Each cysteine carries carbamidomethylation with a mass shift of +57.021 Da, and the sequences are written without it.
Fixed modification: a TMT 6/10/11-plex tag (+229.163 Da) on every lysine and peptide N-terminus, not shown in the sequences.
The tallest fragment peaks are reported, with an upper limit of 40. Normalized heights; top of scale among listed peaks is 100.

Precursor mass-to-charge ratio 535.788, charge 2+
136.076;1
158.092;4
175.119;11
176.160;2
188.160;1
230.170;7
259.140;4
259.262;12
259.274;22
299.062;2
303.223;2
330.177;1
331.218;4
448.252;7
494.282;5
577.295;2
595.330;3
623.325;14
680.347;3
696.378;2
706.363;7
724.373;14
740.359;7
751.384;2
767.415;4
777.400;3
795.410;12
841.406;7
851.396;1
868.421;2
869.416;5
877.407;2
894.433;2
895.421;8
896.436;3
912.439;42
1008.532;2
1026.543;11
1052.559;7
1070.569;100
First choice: TYETATR
Certainty: 99%
Elemental formula: C43[13C]4H76N11[15N]O16; Monoisotopic mass: 1069.5607 Da; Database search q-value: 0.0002; Protein match: Protein AroA(G) (aroA, P39912); Taxon: Bacillus subtilis; Observed mass: 1069.561 Da; Order not fixed by the main ion series: none
Assignments: y1 at 175.119 | y4 at 448.252 | y5 at 577.295 | y6 at 740.359 | b1 at 331.218 | b2 at 494.282 | b3 at 623.325 | b4 at 724.373 | b5 at 795.410 | y1-NH3 at 158.092 | y2-NH3 at 259.140 | y3-NH3 at 330.177 | b4-H2O at 706.363 | b5-H2O at 777.400 | a1 at 303.223 | a3 at 595.330 | a4 at 696.378 | a5 at 767.415 | parent at 1070.569 | Imm-Y at 136.076 | whole tag at 230.170

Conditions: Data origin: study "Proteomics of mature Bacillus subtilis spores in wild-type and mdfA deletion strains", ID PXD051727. In terms of species, the sample is from Bacillus subtilis PY79. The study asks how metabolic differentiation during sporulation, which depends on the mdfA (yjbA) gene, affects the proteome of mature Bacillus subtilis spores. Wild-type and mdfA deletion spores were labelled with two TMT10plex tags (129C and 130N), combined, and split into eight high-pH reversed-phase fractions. The protease used was trypsin. The peptides were measured on Orbitrap Fusion.